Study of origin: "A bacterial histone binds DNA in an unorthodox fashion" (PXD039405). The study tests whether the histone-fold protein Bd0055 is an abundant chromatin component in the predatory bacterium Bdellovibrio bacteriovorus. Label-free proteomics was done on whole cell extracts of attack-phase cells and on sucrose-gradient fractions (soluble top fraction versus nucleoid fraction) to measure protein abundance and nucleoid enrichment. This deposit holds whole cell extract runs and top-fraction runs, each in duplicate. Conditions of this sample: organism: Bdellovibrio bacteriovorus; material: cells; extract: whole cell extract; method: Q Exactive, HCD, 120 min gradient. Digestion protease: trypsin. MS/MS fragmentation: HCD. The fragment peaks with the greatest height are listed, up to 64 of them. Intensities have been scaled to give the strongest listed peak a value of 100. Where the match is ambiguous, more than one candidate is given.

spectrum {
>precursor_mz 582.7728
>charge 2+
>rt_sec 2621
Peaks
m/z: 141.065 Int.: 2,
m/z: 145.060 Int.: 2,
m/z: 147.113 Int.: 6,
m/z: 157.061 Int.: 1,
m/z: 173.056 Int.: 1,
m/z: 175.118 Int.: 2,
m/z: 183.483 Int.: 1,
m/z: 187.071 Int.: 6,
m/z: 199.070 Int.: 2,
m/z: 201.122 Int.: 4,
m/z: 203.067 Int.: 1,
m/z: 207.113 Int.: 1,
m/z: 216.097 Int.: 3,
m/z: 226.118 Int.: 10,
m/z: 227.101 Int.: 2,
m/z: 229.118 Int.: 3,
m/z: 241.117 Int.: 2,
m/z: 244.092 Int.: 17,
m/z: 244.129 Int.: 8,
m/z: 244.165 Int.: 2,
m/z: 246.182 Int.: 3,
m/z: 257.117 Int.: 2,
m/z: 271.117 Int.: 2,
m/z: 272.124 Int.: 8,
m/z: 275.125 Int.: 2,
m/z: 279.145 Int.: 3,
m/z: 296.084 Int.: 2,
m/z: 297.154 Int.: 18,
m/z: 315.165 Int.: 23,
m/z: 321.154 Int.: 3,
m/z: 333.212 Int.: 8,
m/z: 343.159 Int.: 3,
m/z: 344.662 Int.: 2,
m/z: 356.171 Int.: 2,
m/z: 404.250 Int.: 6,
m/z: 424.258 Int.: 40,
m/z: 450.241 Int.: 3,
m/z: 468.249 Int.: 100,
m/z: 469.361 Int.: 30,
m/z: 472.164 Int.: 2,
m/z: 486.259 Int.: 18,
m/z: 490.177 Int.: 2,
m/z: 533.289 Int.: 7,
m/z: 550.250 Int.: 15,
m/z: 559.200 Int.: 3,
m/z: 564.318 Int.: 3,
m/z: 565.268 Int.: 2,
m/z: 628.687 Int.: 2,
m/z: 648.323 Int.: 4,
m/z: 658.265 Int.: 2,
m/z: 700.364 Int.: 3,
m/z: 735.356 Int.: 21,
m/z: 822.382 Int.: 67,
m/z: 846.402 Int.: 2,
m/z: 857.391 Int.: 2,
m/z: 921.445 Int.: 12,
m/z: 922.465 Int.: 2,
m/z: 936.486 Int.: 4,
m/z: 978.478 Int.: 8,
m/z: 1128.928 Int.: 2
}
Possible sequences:
1. AN(deam)GVSSDEASVK, 98%
Chemical formula: C46H77N13O22
Share of listed intensity explained: 42%
Bonds covered: 10 of 11
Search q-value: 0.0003
Source protein: Chalcone isomerase domain-containing protein (B9G79_10220, A0A1Z3N904)
Protein positions: 125-136
Precursor neutral mass: 1163.531 Da
Peak identities: 147.11 -> y1+ | 187.07 -> b2+ | 216.10 -> a3+ | 226.12 -> int. GVS-H2O | 244.09 -> b3+ | 244.13 -> int. GVS | 246.18 -> y2+ | 272.12 -> int. N(deam)GV | 315.17 -> a4+ | 333.21 -> y3+ | 343.16 -> b4+ | 404.25 -> y4+ | 533.29 -> y5+ | 648.32 -> y6+ | 735.36 -> y7+ | 822.38 -> y8+ | 921.45 -> y9+ | 978.48 -> y10+